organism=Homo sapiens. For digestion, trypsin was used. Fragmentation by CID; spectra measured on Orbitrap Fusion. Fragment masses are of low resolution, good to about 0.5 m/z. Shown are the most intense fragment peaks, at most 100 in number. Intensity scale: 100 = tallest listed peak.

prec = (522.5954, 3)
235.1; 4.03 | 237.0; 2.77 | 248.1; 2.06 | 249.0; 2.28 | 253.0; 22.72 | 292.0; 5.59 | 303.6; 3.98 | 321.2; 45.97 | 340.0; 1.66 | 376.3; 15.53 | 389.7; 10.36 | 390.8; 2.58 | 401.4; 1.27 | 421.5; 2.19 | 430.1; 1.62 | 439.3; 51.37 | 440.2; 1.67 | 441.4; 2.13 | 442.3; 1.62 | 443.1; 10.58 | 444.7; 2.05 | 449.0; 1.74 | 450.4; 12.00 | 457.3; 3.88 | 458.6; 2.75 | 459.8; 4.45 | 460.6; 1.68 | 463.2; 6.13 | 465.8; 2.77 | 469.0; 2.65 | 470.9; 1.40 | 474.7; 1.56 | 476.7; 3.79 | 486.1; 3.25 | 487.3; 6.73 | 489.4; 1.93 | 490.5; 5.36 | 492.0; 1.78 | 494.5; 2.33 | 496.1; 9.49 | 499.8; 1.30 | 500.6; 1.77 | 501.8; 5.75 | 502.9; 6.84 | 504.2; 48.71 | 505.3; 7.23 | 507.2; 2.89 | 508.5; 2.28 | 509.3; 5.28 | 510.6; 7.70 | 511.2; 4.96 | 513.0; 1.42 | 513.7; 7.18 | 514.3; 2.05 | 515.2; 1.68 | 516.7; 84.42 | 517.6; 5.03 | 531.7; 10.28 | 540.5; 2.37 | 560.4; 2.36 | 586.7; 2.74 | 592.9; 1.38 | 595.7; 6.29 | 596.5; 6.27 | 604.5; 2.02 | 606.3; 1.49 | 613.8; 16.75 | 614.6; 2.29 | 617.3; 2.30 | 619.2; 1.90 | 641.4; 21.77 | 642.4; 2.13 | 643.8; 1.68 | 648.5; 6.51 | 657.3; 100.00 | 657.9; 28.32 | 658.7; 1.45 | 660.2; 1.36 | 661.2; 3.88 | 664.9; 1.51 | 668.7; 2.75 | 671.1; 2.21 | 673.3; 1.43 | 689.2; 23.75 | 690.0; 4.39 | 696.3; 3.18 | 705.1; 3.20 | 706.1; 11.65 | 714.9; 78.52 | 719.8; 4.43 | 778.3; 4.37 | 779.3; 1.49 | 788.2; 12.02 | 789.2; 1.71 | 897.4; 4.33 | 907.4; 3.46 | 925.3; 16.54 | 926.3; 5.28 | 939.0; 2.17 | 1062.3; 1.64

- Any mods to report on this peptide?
  Yes, report a TMT 6/10/11-plex tag on K11.

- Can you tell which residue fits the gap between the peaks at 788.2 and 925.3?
  Taking the difference yields 137.1, in agreement with histidine (H), residue mass 137.1.

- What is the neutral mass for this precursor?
  The expression (m/z − 1.00728) × 3 evaluates to 1564.764 Da.

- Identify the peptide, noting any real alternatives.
  - HDSGYEVHHQK(tmt) (99%)

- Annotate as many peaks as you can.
  y1+ = 376.3 | y2+ = 504.2 | y3+ = 641.4 | y3++ = 321.2 | y4+ = 778.3 | y4++ = 389.7 | y5++ = 439.3 | y8++ = 613.8 | y9++ = 657.3 | y10++ = 714.9 | b2+ = 253.0 | b6+ = 689.2 | b7+ = 788.2 | b8+ = 925.3 | b8++ = 463.2 | b9++ = 531.7 | b10++ = 595.7 | y2-NH3+ = 487.3 | b6-H2O+ = 671.1 | b8-H2O+ = 907.4 | precursor-H2O+++ = 516.7 | y2+ isotope = 505.3 | y3+ isotope = 642.4 | b6+ isotope = 690.0 | y4+ isotope = 779.3 | b7+ isotope = 789.2 | b8+ isotope = 926.3

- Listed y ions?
  y1, y2, y3, y4, y5, y8, y9 and y10.

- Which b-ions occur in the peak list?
  b2, b6, b7, b8, b9 and b10.